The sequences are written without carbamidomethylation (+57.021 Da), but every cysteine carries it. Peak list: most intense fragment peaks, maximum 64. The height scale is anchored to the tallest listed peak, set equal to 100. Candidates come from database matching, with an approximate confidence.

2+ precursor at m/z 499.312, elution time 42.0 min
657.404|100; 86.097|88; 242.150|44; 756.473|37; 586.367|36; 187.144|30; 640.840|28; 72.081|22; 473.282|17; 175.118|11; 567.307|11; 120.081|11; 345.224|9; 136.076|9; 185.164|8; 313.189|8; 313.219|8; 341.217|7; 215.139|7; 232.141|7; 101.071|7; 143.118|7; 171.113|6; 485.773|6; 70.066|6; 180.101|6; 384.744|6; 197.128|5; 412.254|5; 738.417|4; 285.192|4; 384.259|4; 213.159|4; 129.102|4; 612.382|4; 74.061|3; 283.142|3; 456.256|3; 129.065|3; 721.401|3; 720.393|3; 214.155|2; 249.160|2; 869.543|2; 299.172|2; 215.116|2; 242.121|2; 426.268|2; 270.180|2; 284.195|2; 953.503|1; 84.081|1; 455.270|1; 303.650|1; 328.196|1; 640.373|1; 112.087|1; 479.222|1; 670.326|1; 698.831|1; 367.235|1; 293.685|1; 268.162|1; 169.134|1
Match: AGLVALQIGR
Est. probability: 99%
Modifications: none; Chemical formula: C44H80N14O12; Calculated mass: 996.6080 Da; Share of listed intensity explained: 72%; Cleavages seen: 8 of 9; Neutral mass: 996.609 Da
Fragment annotation: V immonium = 72.081, L/I immonium = 86.097, a2 = 101.071, R-NH3 immonium = 112.087, b2 = 129.065, internal GL-CO = 143.118, internal GL = 171.113, y1 = 175.118, internal LV-CO = 185.164, internal LV = 213.159, a3 = 214.155, y2-NH3 = 215.116, y2 = 232.141, b3 = 242.150, internal GLV = 270.180, internal LVA = 284.195, y5^2+ = 293.685, internal QIG = 299.172, internal ALQ = 313.189, y3-NH3 = 328.196, b4 = 341.217, y3 = 345.224, a5 = 384.259, b5 = 412.254, internal ALQI = 426.268, y4-H2O = 455.270, y4-NH3 = 456.256, y4 = 473.282, y5 = 586.367, y6-NH3 = 640.373, y6 = 657.404, y7 = 756.473

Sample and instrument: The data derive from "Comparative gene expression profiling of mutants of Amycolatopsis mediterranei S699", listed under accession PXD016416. Organism: Amycolatopsis mediterranei S699. Sample conditions: material: cells. Proteolysis: trypsin. Mass spectrometer: Q Exactive.